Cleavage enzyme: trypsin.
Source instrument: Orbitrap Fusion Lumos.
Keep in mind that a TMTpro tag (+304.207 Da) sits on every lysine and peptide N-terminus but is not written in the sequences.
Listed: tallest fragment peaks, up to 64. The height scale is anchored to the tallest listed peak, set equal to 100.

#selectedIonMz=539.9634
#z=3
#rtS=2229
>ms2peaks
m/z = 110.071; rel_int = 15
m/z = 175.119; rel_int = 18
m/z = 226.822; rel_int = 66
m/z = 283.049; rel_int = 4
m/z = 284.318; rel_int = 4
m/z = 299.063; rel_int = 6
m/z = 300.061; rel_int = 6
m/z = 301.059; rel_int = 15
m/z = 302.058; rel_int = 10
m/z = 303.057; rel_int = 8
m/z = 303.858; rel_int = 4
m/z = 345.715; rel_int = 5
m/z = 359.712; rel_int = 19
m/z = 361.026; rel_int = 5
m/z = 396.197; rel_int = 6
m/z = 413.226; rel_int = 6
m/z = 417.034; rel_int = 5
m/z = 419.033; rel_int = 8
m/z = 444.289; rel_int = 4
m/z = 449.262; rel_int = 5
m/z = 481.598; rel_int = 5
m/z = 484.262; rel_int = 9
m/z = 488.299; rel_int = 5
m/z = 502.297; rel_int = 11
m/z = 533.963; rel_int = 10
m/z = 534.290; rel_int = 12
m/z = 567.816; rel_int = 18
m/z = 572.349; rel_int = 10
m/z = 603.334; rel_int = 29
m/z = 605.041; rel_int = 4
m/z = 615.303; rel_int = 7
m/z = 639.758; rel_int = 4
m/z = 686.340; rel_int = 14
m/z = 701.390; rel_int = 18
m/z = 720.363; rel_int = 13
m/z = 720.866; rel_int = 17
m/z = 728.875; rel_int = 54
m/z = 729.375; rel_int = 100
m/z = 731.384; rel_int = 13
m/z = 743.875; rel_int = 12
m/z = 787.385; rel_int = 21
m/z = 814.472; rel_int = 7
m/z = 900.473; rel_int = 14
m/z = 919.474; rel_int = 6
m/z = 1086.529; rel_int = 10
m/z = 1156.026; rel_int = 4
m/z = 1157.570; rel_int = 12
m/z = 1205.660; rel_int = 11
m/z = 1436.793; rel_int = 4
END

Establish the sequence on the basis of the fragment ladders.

A precursor at m/z 539.9634 with charge 3+ means a neutral mass of 1616.868 Da.

y series | from C-terminus | start H2O + H+ (19.018):
y1 175.119: +156.101 = R
y3 413.226: +238.107 = perhaps H + T (order unknown)
y4 484.262: +71.036 = A
y5 615.303: +131.041 = M
y6 686.340: +71.037 = A
y7 787.385: +101.045 = T
y8 900.473: +113.088 = L/I
y10 1086.529: +186.056 = perhaps A + D, or E + G (order unknown)
y11 1157.570: +71.041 = A
Between the last y ion and the whole peptide (MH+): 460.31 = R with the terminal +304.21

These steps get as far as RA[gap 186.056]LTAMA[gap 238.107]R, leaving the gaps open. Leu and Ile weigh the same, so both are written L.

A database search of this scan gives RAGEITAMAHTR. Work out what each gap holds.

186.056 = GE (calculated 186.064)
238.107 = HT (calculated 238.107)
Its calculated mass is 1616.874 Da, and the precursor gives 1616.868.

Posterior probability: 0.99
Assignments:
175.119,y1
413.226,y3
484.262,y4
615.303,y5
686.340,y6
787.385,y7
900.473,y8
1086.529,y10
1157.570,y11
359.712,b4²⁺
502.297,b7²⁺
567.816,b8²⁺
1205.660,b9
603.334,b9²⁺
396.197,y3-NH3
572.349,b3-NH3
701.390,b4-NH3
814.472,b5-NH3
533.963,p-H2O³⁺
534.290,p-NH3³⁺
110.071,immonium H